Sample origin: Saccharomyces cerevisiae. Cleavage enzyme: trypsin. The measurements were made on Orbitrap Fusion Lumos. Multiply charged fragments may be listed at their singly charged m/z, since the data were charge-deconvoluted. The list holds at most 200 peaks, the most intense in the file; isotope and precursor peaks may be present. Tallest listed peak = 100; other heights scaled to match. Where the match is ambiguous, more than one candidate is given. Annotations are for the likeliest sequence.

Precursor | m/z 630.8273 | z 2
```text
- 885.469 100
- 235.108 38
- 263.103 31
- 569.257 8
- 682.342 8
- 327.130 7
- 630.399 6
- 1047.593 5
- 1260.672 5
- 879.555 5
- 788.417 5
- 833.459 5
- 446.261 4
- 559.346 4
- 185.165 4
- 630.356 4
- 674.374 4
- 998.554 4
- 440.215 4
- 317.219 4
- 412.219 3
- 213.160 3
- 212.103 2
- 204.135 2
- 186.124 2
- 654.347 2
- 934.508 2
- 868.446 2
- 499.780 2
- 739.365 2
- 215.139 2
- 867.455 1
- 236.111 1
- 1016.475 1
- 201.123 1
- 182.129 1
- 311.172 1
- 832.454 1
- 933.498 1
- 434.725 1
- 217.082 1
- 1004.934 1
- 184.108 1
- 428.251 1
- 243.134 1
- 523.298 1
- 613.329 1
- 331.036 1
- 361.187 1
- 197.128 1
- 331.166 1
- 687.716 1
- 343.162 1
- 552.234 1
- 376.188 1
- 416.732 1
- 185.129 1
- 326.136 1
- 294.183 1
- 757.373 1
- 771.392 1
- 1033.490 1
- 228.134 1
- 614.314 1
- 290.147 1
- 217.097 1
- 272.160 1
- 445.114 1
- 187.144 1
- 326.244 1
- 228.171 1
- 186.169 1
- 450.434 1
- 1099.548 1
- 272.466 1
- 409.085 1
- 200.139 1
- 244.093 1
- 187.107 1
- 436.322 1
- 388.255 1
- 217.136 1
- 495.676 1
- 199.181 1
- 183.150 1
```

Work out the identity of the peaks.
mz,ion
204.135,y2 +GK
317.219,y3 +L
446.261,y4 +E
559.346,y5 +I
674.374,y6 +D
788.417,y7 +N
885.469,y8 +P
998.554,y9 +I
499.780,y9^2
263.103,b2 +DF
376.188,b3 +I
186.124,y2-H2O
187.107,y2-NH3
428.251,y4-H2O
771.392,y7-NH3
867.455,y8-H2O
868.446,y8-NH3
434.725,y8-NH3^2
235.108,a2
184.108,internal PN-CO
212.103,internal PN
215.139,internal IE-CO
243.134,internal IE
327.130,internal PND
343.162,internal NDI
440.215,internal IPND
569.257,internal PNDIE
682.342,internal PNDIEL
236.111,a2 iso1

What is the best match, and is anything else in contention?
DFIPNDIELGK, 0.99

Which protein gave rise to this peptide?
DNA mismatch repair protein MSH6 (MSH6, Q03834), residues 962 to 972.

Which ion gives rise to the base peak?
The ion y8 gives the peak at m/z 885.469; it corresponds to the last 8 residues (PNDIELGK), charge 1+.

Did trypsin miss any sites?
None present.